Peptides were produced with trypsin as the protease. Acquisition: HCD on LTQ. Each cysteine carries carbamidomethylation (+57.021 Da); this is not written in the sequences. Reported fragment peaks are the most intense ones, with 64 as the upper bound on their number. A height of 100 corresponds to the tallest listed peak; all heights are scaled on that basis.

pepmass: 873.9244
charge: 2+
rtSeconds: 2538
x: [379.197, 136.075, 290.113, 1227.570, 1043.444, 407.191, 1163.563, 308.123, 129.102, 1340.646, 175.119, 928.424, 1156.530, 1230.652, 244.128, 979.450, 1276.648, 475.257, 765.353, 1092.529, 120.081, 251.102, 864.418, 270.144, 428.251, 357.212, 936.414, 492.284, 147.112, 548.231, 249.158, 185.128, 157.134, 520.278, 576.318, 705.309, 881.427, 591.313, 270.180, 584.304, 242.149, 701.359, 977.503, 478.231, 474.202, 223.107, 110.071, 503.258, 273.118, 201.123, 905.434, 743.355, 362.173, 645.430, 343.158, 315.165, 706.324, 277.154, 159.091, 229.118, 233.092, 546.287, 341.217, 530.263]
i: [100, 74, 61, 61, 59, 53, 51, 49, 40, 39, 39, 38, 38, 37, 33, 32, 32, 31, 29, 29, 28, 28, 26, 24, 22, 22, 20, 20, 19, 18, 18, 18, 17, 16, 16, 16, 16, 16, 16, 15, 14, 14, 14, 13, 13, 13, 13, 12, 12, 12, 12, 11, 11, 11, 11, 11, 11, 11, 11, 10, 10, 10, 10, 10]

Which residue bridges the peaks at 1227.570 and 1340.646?
Between the peaks lies a gap of 113.076, matching leucine or isoleucine (L/I), for which the residue mass is 113.084.

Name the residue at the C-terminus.
R, that is, arginine.

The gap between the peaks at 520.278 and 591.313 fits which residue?
Gap: 71.035 | Match: alanine (A) | Residue mass: 71.037

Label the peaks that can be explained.
175.12: y1 +R | 765.35: y6 | 928.42: y7 +Y | 1043.44: y8 +D | 1156.53: y9 +L | 1227.57: y10 +A | 1340.65: y11 +I | 251.10: b2 +YS | 308.12: b3 +G | 407.19: b4 +V | 520.28: b5 +I | 591.31: b6 +A | 701.36: y6-64 | 864.42: y7-64 | 979.45: y8-64 | 1092.53: y9-64 | 1163.56: y10-64 | 1276.65: y11-64 | 233.09: b2-18 | 290.11: b3-18 | 223.11: a2 | 379.20: a4 | 492.28: a5 | 244.13: int(SGV) | 270.18: int(GVI) | 341.22: int(GVIA) | 357.21: int(SGVI) | 136.08: Imm-Y

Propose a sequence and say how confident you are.
YSGVIALDYSENM[+15.9949]LR, 0.99